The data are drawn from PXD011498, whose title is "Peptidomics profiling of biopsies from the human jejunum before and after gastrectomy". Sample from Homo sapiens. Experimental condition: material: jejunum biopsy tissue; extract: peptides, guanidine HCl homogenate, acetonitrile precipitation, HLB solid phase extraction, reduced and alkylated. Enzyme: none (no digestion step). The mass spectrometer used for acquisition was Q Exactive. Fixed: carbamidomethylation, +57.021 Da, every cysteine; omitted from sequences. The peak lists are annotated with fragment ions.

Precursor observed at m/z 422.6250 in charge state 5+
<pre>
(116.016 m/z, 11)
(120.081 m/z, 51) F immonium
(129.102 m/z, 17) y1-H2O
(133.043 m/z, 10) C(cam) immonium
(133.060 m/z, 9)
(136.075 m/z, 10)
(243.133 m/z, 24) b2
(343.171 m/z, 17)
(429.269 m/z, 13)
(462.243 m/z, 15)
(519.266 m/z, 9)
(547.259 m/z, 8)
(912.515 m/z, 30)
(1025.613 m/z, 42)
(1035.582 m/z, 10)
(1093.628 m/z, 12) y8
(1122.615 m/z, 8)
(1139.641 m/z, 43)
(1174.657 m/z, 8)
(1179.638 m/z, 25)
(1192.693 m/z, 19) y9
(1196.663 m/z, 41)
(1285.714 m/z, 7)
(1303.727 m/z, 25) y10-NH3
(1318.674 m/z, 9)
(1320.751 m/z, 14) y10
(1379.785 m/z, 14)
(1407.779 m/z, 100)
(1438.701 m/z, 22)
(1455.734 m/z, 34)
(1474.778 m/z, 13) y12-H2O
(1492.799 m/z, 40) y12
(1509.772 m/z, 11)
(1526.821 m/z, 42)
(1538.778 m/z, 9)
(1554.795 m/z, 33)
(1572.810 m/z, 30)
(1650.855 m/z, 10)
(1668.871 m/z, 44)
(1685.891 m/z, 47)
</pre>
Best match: LELTCGDQVCRQVFKKK
Estimated probability: 0.90
Modifications: only the fixed ones
Chemical formula: C90H153N27O27S2
Cleavages seen: 5 of 16
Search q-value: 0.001
From protein: Retinol-binding protein 2 (RBP2, P50120)
Position in protein: 118-134
Measured neutral mass: 2108.089 Da
Order not shown by the fragments: L1-E2, L3-C5, G6-D7, C10-K17